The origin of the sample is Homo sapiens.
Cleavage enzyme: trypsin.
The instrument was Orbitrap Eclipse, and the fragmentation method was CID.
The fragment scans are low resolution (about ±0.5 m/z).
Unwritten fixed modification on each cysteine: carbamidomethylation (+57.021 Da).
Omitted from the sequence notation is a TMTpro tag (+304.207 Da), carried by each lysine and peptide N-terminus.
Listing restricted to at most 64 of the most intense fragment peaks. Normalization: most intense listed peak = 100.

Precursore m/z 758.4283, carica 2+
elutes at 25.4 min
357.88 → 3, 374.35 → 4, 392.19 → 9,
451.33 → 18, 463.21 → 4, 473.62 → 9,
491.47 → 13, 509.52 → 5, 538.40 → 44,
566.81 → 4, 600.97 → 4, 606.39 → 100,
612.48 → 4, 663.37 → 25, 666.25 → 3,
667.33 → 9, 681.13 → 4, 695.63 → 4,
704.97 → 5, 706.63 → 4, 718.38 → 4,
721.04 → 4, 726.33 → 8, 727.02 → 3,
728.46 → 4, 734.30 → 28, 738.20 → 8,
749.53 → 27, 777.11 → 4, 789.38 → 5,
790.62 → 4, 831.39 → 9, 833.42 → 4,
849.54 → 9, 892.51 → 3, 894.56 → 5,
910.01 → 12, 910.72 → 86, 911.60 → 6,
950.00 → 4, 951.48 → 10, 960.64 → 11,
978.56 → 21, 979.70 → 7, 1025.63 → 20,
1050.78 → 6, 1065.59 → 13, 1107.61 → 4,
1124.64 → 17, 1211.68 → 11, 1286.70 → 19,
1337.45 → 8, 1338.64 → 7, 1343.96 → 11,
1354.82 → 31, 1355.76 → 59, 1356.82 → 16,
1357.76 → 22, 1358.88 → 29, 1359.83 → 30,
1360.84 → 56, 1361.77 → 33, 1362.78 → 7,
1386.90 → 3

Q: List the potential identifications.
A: SVDGVSESK (99%)

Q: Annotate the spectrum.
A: {"451.33": "y1", "538.40": "y2", "667.33": "y3", "910.72": "y6", "1025.63": "y7", "1124.64": "y8", "392.19": "b1", "491.47": "b2", "606.39": "b3", "663.37": "b4", "849.54": "b6", "978.56": "b7", "1065.59": "b8", "892.51": "y6-H2O", "1107.61": "y8-NH3", "960.64": "b7-H2O", "749.53": "parent-H2O^2+", "911.60": "y6 isotope", "979.70": "b7 isotope"}

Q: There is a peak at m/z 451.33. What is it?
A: m/z: 451.33 | Ion: y1 | Description: the last residue (K), charge 1+